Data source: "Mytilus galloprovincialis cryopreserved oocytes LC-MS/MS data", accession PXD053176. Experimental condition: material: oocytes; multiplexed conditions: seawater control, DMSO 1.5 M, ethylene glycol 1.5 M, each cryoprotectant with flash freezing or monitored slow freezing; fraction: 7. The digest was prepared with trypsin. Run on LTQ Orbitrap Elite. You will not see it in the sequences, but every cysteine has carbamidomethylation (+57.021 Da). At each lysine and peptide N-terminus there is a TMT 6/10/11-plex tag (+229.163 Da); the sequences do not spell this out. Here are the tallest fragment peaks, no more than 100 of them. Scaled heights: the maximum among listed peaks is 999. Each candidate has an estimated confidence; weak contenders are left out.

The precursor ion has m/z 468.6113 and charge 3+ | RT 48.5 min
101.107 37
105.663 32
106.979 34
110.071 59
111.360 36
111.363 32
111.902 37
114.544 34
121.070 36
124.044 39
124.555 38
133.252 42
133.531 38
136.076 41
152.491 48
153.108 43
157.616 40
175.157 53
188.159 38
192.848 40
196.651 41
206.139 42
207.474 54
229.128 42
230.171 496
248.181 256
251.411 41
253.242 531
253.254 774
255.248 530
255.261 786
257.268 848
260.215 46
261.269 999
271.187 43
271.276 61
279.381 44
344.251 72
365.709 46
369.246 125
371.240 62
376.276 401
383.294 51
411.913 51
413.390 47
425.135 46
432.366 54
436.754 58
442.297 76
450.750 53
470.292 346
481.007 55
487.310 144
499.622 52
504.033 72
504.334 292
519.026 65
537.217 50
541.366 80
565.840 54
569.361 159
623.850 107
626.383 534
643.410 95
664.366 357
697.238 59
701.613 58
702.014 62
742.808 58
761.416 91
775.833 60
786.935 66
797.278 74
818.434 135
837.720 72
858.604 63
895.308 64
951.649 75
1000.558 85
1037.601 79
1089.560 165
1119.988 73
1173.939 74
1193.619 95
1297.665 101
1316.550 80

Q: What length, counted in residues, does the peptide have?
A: 8 residues long.

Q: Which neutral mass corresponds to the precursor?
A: The expression (m/z − 1.00728) × 3 evaluates to 1402.812 Da.

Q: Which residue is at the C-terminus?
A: K, lysine.

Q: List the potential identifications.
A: RTVGPCQK
Confidence: 90%

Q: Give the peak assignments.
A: {"230.171": "whole tag", "376.276": "y1+", "450.750": "b6++", "470.292": "b2-NH3+", "504.334": "y2+", "569.361": "b3-NH3+", "626.383": "b4-NH3+", "643.410": "b4+", "664.366": "y3+", "761.416": "y4+", "818.434": "y5+"}

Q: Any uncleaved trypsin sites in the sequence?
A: 1 missed, following R1.

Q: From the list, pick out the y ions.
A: y1, y2, y3, y4 and y5.

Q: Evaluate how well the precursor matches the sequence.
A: A theoretical m/z of 468.6113 puts the error at 0.0 ppm.

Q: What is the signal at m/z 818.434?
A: At m/z 818.434 the ion is y5+, which denotes the last 5 residues (GPCQK), charge 1+.